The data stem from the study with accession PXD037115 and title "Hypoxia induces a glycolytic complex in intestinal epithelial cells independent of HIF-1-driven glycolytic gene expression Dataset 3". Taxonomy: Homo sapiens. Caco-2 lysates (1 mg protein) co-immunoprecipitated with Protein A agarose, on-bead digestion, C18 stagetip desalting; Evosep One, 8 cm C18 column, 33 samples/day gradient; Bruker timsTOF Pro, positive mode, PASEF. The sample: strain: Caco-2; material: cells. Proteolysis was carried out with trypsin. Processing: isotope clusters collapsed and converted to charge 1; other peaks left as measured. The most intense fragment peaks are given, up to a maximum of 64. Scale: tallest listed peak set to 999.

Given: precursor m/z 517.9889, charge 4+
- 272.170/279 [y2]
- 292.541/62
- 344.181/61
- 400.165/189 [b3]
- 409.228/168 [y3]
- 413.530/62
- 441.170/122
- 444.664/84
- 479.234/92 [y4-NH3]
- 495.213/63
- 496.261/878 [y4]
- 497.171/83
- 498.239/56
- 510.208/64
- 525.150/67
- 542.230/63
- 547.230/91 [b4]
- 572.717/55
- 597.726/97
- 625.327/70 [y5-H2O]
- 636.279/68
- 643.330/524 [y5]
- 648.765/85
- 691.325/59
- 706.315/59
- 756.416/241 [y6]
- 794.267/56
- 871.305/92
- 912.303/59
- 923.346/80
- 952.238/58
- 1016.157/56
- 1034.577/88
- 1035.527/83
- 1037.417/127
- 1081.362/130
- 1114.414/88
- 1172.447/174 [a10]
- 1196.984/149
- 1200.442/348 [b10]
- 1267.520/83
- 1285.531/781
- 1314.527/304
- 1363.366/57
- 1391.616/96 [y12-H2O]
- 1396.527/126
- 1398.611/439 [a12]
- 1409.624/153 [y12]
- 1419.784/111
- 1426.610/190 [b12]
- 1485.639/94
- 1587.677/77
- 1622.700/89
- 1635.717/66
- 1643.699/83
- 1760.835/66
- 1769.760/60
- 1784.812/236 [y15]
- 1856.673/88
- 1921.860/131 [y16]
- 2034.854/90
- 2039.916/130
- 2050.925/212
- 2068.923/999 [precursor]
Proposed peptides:
1. FHDFLGDSWGILFSHPR + a calcium ion in place of two protons (+37.947 Da) (site open) (0.90)
Protein match: Peroxiredoxin-6 (PRDX6, P30041); Species: Homo sapiens; Precursor neutral mass: 2067.926 Da